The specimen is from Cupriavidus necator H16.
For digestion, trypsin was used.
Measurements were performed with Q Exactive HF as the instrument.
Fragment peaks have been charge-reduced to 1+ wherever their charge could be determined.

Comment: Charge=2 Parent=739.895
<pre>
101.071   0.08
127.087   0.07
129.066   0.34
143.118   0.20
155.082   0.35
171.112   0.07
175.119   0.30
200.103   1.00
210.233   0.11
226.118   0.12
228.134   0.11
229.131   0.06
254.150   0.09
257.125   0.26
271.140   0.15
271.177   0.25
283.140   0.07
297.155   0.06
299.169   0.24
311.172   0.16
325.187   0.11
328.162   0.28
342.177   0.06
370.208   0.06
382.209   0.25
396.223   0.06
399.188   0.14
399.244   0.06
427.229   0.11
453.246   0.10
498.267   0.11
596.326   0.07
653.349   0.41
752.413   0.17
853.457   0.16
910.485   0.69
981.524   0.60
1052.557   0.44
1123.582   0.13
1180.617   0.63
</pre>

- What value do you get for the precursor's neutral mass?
  Take the m/z, subtract 1.00728, multiply what remains by 2, and you get 1477.775 Da.

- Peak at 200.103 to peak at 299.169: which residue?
  The peaks are 99.066 apart, matching valine (V) with residue mass 99.068.

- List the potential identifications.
  GAAVGAAAGTVGGGVAHR - secure

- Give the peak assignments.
  a2+ = 101.07, b2+ = 129.07, int AV-CO = 143.12, int AV = 171.11, y1+ = 175.12, b3+ = 200.10, int AVG = 228.13, int GAAA = 271.14, a4+ = 271.18, b4+ = 299.17, b6+ = 427.23, b7+ = 498.27, y6+ = 596.33, y7+ = 653.35, y8+ = 752.41, y9+ = 853.46, y10+ = 910.49, y11+ = 981.52, y12+ = 1052.56, y13+ = 1123.58, y14+ = 1180.62

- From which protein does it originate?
  YMGG-like Gly-zipper domain-containing protein (H16_A3626, Q0K5N8), residues 110 to 127.

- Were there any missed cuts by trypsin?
  None present.

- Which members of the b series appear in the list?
  b2, b3, b4, b6 and b7.